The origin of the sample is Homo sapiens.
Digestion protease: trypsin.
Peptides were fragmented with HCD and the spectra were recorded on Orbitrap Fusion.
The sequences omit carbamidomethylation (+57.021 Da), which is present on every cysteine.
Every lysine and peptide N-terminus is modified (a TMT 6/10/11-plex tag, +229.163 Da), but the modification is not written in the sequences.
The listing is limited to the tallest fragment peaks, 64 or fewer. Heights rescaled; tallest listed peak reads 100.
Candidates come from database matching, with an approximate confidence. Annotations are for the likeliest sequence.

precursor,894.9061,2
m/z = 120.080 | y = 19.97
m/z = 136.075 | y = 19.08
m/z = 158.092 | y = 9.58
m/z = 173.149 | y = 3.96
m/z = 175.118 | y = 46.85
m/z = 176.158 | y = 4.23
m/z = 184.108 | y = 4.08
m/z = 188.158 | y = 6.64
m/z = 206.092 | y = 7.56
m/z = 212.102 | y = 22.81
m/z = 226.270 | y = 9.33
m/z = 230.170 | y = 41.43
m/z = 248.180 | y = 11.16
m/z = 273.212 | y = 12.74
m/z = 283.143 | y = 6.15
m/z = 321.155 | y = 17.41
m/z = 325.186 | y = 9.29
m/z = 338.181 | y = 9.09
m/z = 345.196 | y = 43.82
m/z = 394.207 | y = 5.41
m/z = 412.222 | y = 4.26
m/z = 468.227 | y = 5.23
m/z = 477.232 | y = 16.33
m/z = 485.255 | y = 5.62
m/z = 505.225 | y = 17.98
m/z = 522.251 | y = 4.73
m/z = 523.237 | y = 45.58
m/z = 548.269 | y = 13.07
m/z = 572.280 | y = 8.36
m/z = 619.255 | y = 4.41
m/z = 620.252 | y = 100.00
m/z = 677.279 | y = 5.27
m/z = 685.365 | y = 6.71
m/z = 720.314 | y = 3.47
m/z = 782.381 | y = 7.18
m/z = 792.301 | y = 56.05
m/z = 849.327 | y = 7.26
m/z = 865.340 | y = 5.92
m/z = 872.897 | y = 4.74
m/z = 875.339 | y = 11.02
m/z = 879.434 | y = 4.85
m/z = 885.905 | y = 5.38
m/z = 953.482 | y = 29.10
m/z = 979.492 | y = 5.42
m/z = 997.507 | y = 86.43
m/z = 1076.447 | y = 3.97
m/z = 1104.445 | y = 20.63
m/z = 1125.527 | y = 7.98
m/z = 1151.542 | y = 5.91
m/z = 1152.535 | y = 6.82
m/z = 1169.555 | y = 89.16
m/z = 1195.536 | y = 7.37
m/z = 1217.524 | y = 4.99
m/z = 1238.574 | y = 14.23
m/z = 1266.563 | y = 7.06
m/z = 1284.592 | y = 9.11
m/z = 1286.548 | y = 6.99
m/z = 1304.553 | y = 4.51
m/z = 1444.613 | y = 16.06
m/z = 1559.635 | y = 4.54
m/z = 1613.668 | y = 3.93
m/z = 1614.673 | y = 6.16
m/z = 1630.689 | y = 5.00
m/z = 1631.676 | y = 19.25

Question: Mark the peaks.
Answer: b(3) at 620.25, y(10) at 1169.56, y(8) at 997.51, b(5) at 792.30, y(1) at 175.12, b(1) at 345.20, whole tag at 230.17, int(PN) at 212.10, b(8) at 1104.45, immonium F at 120.08, immonium Y at 136.08, b(2) at 505.23, y(2)-NH3 at 321.16, a(2) at 477.23, y(12) at 1444.61, b(6)-H2O at 875.34, y(1)-NH3 at 158.09, int(PNL) at 325.19, y(11) at 1284.59, y(2) at 338.18, y(4) at 572.28, y(6)-NH3 at 782.38, y(11)-H2O at 1266.56, b(10)-H2O at 1286.55, y(10)-NH3 at 1152.54, y(5) at 685.37, y(10)-H2O at 1151.54, y(8)-H2O at 979.49, precursor-H2O²⁺ at 885.91, b(4) at 677.28, y(3)-NH3 at 468.23, b(9) at 1217.52, y(7)-NH3 at 879.43, b(10) at 1304.55, int(PN-CO) at 184.11, a(8) at 1076.45

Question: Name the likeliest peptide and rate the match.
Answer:
#1 DCN[Deamidated]GDTPNLSFYR	firm